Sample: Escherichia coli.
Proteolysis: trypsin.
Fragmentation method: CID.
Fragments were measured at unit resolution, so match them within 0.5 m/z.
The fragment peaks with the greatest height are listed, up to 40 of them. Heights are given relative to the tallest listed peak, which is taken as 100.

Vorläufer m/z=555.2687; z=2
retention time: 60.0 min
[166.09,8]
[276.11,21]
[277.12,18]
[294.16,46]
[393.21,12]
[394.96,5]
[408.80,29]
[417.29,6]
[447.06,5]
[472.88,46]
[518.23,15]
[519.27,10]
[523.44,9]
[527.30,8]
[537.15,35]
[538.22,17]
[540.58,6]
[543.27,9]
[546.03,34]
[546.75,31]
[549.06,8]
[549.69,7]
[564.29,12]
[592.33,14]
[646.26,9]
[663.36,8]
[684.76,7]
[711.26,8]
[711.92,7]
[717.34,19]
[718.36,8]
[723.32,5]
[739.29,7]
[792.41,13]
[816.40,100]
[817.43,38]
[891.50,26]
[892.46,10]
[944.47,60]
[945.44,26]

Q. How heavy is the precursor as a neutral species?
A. The neutral mass is 1108.523 Da, from (m/z − 1.00728) × 2.

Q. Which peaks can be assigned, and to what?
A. 166.09 (y1 +F); 294.16 (y2 +Q); 393.21 (y3 +V); 592.33 (y5 +QA); 739.29 (y6 +M[+15.9949]); 518.23 (b5); 646.26 (b6 +Q); 717.34 (b7 +A); 816.40 (b8 +V); 944.47 (b9 +Q); 276.11 (y2-H2O); 792.41 (y7-H2O); 546.03 (precursor-H2O++); 718.36 (b7 13C); 817.43 (b8 13C); 945.44 (b9 13C)

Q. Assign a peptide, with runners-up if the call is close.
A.
1. LGEAM[+15.9949]QAVQF, 99%

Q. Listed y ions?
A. y1, y2, y3, y5 and y6.

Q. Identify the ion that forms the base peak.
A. The peak at m/z 816.40 is b8: the first 8 residues (LGEAMQAV), charge 1+.